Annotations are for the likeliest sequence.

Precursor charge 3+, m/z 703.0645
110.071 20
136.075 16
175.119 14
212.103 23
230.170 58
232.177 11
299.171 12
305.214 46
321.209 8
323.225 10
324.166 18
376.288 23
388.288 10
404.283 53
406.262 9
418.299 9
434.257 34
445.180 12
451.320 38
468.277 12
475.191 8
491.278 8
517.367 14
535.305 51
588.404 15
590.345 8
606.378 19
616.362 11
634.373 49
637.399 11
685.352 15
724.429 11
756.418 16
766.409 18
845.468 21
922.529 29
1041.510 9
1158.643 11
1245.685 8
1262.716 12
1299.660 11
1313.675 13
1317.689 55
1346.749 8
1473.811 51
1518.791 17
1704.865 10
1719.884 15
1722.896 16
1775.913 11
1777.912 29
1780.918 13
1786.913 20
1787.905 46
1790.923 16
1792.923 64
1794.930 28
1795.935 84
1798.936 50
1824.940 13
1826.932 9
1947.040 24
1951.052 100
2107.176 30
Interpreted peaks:
y1 +K(tmtpro): 451.320
y2 +W: 637.399
y3 +S: 724.429
y5 +PT: 922.529
y8 +PSR: 1262.716
y10 +PN: 1473.811
b1 +(tmtpro)-E: 434.257
b2 +T: 535.305
b3 +V: 634.373
b5 +PN: 845.468
y8-NH3: 1245.685
b3-H2O: 616.362
a1: 406.262
a3: 606.378
precursor: 2107.176
whole tag: 305.214
Call: (tmtpro)-ETVPNPSRPTSWK(tmtpro), 99%
Modified residues: a TMTpro tag on the N-terminus and a TMTpro tag on K13
Molecular formula: C82[13C]14H153N21[15N]4O27
Calculated monoisotopic mass: 2106.1719 Da
Share of listed intensity explained: 28%
Bond coverage: 8 of 12
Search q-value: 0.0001
Protein's organism: Mus musculus
Order not shown by the fragments: P4-N5, P6-R8, P9-T10

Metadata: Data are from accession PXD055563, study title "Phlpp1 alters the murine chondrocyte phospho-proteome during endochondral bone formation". Sample organism: Mus musculus. Sample conditions: material: chondrocytes; extract: total protein (unenriched); fraction: 08. Protease: trypsin. Mass spectrometer: Orbitrap Fusion Lumos.